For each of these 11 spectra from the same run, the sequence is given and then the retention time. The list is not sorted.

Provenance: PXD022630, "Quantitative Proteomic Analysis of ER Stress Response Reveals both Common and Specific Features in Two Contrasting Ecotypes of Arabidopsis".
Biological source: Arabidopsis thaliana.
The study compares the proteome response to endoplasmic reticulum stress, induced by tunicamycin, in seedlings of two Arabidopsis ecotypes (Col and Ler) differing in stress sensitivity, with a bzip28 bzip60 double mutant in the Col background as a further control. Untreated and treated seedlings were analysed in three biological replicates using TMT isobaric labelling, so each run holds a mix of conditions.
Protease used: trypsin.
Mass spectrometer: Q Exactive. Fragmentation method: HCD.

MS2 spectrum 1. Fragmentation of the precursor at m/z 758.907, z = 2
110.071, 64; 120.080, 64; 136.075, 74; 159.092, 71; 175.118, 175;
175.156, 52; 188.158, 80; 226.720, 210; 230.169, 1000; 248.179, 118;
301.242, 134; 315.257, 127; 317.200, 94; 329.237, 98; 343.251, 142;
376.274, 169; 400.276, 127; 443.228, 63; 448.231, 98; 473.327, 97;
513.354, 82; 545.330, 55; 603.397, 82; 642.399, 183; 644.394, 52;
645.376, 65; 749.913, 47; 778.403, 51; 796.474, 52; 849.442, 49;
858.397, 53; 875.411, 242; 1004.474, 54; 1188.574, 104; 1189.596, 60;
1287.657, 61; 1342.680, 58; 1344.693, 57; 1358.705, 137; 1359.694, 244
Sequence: [TMT6plex]-VALEPGISC[Carbamidomethyl]WR
Conf.: 0.99
Other contenders: n/a
Matched peaks:
Imm-W 159.092
y1 175.118
intact tag 230.169
a1 301.242
b1 329.237
b2 400.276
b3 513.354
b4 642.399
precursor-H2O²⁺ 749.913
b6 796.474
y7-NH3 858.397
y7 875.411
y8 1004.474
y10 1188.574
y10 isotope 1189.596
b10 1342.680
RT (min): 30.0

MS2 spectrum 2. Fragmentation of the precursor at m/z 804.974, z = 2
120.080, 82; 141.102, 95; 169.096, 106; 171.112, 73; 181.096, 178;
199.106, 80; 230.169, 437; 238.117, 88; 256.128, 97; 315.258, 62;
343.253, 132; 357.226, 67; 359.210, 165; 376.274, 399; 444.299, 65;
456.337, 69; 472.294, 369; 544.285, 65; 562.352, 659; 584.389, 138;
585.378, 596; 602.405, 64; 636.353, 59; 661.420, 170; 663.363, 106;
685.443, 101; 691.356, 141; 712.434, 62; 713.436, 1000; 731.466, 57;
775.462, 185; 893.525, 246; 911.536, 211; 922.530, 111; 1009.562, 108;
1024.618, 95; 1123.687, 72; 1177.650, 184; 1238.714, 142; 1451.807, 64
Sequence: [TMT6plex]-LLQFLEMEK[TMT6plex]
Conf.: 0.99
Other contenders: n/a
Matched peaks:
Imm-F 120.080
intact tag 230.169
a1 315.258
b1 343.253
y1 376.274
b2 456.337
b3 584.389
y3 636.353
b4 731.466
Probably co-isolated: [TMT6plex]-EIIQPTIVDPASFNVWK[TMT6plex], 3+, precursor 805.79. Ions: b2 472.294, y2 562.352, b3 585.378, y3 661.420, b4 713.436, y4 775.462, b6 911.536, y5 922.530, y6 1009.562, b7 1024.618, b8 1123.687, y8 1177.650, b9 1238.714
RT (min): 49.8

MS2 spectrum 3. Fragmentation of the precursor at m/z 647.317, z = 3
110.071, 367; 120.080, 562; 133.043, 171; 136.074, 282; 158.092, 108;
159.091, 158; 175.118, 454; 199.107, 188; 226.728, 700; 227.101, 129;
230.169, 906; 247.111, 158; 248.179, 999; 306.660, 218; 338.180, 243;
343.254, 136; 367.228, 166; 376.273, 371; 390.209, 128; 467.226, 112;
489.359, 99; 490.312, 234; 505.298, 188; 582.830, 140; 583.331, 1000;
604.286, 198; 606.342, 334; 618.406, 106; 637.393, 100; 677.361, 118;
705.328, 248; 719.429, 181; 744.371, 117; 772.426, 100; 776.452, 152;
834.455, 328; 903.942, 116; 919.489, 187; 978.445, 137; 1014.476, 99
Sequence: [TMT6plex]-FQTLDQC[Carbamidomethyl]LTHEYR
Conf.: 0.99
Other contenders: n/a
Matched peaks:
Imm-H 110.071
Imm-F 120.080
Imm-C(cam) 133.043
Imm-Y 136.074
y1-NH3 158.092
y1 175.118
intact tag 230.169
y2 338.180
y3 467.226
b2 505.298
y4 604.286
b3 606.342
y5 705.328
b4 719.429
b5 834.455
y7 978.445
RT (min): 24.3

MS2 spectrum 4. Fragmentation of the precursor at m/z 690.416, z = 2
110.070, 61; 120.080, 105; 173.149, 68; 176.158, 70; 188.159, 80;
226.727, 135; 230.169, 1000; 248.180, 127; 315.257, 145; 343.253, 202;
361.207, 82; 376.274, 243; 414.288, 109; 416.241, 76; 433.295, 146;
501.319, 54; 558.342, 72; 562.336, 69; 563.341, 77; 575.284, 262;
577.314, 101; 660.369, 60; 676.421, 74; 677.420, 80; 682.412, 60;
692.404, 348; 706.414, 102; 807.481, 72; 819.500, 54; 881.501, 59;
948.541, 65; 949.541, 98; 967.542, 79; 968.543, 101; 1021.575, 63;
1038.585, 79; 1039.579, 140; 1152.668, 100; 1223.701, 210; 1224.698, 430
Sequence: [TMT6plex]-LASGFLEGK[TMT6plex]
Conf.: 0.99
Other contenders: n/a
Matched peaks:
Imm-F 120.080
intact tag 230.169
a1 315.257
b1 343.253
y1 376.274
b2 414.288
y2 433.295
b3 501.319
b4 558.342
y3 562.336
RT (min): 30.8

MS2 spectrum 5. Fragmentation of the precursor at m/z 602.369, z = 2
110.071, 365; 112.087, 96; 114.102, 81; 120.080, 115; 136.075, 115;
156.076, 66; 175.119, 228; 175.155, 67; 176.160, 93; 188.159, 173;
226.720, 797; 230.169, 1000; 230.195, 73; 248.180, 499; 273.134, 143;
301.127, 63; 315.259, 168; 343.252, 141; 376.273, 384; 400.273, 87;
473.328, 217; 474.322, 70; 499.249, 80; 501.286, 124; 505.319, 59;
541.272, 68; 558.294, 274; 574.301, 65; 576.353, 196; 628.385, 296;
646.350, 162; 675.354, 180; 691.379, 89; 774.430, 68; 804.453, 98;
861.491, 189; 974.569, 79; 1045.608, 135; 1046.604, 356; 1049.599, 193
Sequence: [TMT6plex]-LGLDAEK[TMT6plex]
Conf.: 0.99
Other contenders: n/a
Matched peaks:
intact tag 230.169
a1 315.259
b1 343.252
y1 376.273
b2 400.273
y2 505.319
y3 576.353
b4 628.385
y4 691.379
y5 804.453
y6 861.491
RT (min): 19.9

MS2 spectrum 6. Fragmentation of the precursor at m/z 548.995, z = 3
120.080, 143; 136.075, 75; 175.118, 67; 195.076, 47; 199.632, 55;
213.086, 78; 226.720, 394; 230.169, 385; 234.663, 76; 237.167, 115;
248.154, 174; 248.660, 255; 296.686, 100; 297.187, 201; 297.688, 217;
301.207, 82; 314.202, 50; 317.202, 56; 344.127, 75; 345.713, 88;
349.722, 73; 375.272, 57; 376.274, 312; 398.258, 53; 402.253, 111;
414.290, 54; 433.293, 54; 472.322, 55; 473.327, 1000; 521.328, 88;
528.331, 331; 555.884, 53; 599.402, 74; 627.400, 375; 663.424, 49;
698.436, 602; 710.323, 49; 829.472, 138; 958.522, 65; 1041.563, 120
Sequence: [TMT6plex]-ALNVAMETIPK[TMT6plex]
Conf.: 0.99
Other contenders: n/a
Matched peaks:
intact tag 230.169
y2²⁺ 237.167
b1 301.207
y1 376.274
b2 414.290
y2 473.327
b3 528.331
a4 599.402
b4 627.400
b5 698.436
b6 829.472
b7 958.522
b8-H2O 1041.563
RT (min): 33.1

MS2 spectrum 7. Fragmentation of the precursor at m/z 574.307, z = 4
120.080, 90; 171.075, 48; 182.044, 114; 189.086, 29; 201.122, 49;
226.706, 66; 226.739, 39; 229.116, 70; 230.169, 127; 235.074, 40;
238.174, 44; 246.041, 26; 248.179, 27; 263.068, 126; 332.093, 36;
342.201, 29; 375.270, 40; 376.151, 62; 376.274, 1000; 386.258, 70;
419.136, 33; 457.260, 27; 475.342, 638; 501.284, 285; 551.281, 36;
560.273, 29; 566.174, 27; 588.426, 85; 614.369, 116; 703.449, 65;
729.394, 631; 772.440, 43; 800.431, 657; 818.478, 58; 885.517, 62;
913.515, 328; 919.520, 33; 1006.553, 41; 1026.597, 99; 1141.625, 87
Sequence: [TMT6plex]-GVDLDALLDM[Oxidation]STDDLVK[TMT6plex]
Conf.: 0.99
Other contenders: n/a
Matched peaks:
int(ST-H2O) 171.075
int(ST) 189.086
int(DL-CO) 201.122
int(DL) 229.116
intact tag 230.169
int(M[Oxidation]S) 235.074
y2²⁺ 238.174
int(DM[Oxidation]) 263.068
int(LLD) 342.201
int(LDM[Oxidation]) 376.151
y1 376.274
b2 386.258
int(STDD) 419.136
y2 475.342
b3 501.284
y3 588.426
b4 614.369
y4 703.449
b5 729.394
a6 772.440
b6 800.431
y5 818.478
a7 885.517
b7 913.515
y6 919.520
y7 1006.553
b8 1026.597
b9 1141.625
RT (min): 48.7

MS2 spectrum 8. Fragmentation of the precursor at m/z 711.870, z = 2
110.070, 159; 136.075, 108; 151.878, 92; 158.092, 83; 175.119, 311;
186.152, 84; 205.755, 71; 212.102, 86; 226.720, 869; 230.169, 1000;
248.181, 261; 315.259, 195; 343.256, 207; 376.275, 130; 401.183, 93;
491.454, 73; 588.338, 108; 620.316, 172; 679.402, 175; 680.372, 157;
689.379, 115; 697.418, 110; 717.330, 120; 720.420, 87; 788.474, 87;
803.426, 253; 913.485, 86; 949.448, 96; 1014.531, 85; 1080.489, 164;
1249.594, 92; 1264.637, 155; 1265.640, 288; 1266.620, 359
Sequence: [TMT6plex]-LMNTNPNSFR
Conf.: 0.99
Other contenders: n/a
Matched peaks:
y1-NH3 158.092
y1 175.119
intact tag 230.169
a1 315.259
b1 343.256
b3 588.338
y5 620.316
b4 689.379
y6-NH3 717.330
b5 803.426
y8 949.448
b7 1014.531
y9 1080.489
RT (min): 19.0

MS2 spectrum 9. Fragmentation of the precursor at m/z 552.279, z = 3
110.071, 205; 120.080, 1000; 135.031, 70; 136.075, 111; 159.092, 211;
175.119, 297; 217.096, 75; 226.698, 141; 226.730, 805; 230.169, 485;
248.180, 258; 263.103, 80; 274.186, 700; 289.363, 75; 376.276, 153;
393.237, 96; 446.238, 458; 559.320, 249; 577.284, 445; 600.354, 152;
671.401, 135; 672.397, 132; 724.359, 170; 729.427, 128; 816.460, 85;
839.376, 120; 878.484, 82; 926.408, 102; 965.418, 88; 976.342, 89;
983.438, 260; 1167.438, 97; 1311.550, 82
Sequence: [TMT6plex]-DTMFDSGLLGDVR
Conf.: 0.99
Other contenders: n/a
Matched peaks:
Imm-F 120.080
y1 175.119
intact tag 230.169
int(FD) 263.103
y2 274.186
b2 446.238
y5 559.320
b3 577.284
y6 672.397
b4 724.359
y7 729.427
y8 816.460
b5 839.376
b6 926.408
b7-H2O 965.418
b7 983.438
RT (min): 35.8

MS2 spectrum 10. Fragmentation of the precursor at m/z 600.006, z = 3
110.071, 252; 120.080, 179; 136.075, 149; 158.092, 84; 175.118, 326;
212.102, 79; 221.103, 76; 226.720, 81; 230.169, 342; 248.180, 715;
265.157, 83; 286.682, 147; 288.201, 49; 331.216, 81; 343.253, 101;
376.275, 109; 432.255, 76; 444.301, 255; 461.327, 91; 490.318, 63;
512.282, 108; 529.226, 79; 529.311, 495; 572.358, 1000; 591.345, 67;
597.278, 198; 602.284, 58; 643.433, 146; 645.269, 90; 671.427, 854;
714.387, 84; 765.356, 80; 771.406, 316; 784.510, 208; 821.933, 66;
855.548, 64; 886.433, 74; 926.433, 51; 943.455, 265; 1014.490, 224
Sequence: [TMT6plex]-TIQVLAGDGNAPGSIR
Conf.: 0.99
Other contenders: n/a
Matched peaks:
y1-NH3 158.092
y1 175.118
intact tag 230.169
y5²⁺ 265.157
y2 288.201
b1 331.216
y4 432.255
b2 444.301
y5-NH3 512.282
y5 529.311
b3 572.358
a4 643.433
b4 671.427
y7 714.387
y8 771.406
b5 784.510
b6 855.548
y9 886.433
y10-NH3 926.433
y10 943.455
y11 1014.490
RT (min): 25.2

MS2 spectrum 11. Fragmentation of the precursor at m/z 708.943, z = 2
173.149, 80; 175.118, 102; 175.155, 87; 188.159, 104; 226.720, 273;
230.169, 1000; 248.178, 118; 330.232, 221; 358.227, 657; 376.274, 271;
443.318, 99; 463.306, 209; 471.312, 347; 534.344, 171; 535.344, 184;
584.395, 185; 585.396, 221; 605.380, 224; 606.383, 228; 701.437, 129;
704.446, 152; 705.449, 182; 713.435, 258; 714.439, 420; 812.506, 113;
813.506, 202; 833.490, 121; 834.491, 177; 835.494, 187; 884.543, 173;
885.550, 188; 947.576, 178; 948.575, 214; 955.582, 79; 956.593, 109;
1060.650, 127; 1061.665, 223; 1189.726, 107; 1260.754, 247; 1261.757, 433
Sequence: [TMT6plex]-QLLEVAASK[TMT6plex]
Conf.: 0.99
Other contenders: n/a
Matched peaks:
intact tag 230.169
a1 330.232
b1 358.227
y1 376.274
a2 443.318
y2 463.306
b2 471.312
y3 534.344
b3 584.395
y4 605.380
y5 704.446
b4 713.435
b5 812.506
y6 833.490
RT (min): 27.4